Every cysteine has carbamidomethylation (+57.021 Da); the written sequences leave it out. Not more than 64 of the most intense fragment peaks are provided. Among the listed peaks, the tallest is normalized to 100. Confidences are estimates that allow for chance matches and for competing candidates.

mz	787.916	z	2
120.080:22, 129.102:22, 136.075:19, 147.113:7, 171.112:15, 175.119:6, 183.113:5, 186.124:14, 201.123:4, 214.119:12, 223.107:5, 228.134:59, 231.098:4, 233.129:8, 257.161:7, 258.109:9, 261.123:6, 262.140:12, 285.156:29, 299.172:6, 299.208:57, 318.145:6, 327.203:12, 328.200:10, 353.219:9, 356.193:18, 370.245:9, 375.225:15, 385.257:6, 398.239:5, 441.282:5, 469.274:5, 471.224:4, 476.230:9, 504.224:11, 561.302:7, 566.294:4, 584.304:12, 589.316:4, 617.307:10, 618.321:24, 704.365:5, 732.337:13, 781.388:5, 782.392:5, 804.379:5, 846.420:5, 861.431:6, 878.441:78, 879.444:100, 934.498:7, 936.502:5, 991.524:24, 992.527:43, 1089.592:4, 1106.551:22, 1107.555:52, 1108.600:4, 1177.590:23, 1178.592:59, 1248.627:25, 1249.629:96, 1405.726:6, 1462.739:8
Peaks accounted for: 147.113: y1 +K | 262.140: y2 +D | 375.225: y3 +I | 561.302: y4 +W | 618.321: y5 +G | 781.388: y6 +Y | 878.441: y7 +P | 991.524: y8 +L | 1106.551: y9 +D | 1177.590: y10 +A | 1248.627: y11 +A | 171.112: b2 +IG | 228.134: b3 +G | 327.203: b4 +V | 398.239: b5 +A | 469.274: b6 +A | 584.304: b7 +D | 129.102: y1-18 | 566.294: b7-18 | 299.208: a4 | 370.245: a5 | 441.282: a6 | 214.119: int. GGV | 258.109: int. AAD | 285.156: int. GGVA | 299.172: int. GVAA | 318.145: int. PYG | 504.224: int. PYGW | 617.307: int. PYGWI | 732.337: int. PYGWID | 136.075: Y immonium
Rank 1: IGGVAADLPYGWIDK (prob. 0.99)
Mods: none | Chemical formula: C74H111N17O21 | Calculated monoisotopic mass: 1573.8140 Da | Intensity explained: 50% | Organism: Pisum sativum | Observed mass: 1573.817 Da | Residues whose order the peaks leave open: I1-G2

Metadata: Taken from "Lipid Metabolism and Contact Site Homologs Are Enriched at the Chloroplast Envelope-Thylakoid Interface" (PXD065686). The sample was prepared from Lathyrus oleraceus. Sample conditions: material: chloroplast membrane fraction; extract: sucrose gradient membrane fraction, in-gel tryptic digest. The sample was digested using trypsin. The mass spectrometer used for acquisition was Orbitrap Eclipse.